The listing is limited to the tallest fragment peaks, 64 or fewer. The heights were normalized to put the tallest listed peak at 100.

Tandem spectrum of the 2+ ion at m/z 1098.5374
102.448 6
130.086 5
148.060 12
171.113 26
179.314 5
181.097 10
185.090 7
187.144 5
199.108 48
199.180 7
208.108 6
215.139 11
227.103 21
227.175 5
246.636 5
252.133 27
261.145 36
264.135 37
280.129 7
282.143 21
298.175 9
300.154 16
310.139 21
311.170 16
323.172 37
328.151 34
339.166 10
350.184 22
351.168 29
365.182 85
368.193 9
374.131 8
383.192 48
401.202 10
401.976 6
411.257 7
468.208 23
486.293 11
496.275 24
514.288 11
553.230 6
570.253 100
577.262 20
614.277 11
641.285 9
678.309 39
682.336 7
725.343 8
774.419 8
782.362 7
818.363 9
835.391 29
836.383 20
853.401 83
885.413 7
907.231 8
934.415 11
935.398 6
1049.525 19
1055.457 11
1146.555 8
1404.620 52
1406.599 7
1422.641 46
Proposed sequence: QPAAPETSAPVNSGDPTTTILE
Match confidence: very likely, 90%
Bond coverage: 7 of 21; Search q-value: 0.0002; Source protein: Y-box-binding protein 2 (YBX2, Q9Y2T7); Order not fixed by the main ion series: Q1-A4, P5-S8, P10-V11, N12-D15, P16-I20
Fragment assignments: 148.060 [y(1)], 208.108 [b(2)-H2O], 261.145 [y(2)], 280.129 [b(3)-NH3], 282.143 [internal PTT-H2O], 300.154 [internal PTT], 310.139 [internal PET-H2O], 311.170 [internal PVN], 328.151 [internal PET], 350.184 [b(4)-H2O], 351.168 [b(4)-NH3], 368.193 [b(4)], 374.131 [internal NSGD], 401.202 [internal PTTT], 514.288 [internal PTTTI], 570.253 [internal PVNSGD], 577.262 [b(6)-NH3], 678.309 [b(7)-NH3], 774.419 [y(7)], 782.362 [b(8)], 835.391 [b(9)-H2O], 836.383 [b(9)-NH3], 853.401 [b(9)], 1049.525 [b(11)], 1146.555 [b(12)-NH3], 1404.620 [b(15)-H2O], 1422.641 [b(15)]

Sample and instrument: Sample: Homo sapiens. Sample conditions: strain: MCF7; material: whole cell lysate; extract: affinity pull-down on immobilised UNC0965 (biotinylated UNC0638). enzyme=trypsin. Instrument: Q Exactive. Processing: isotope clusters collapsed and converted to charge 1; other peaks left as measured.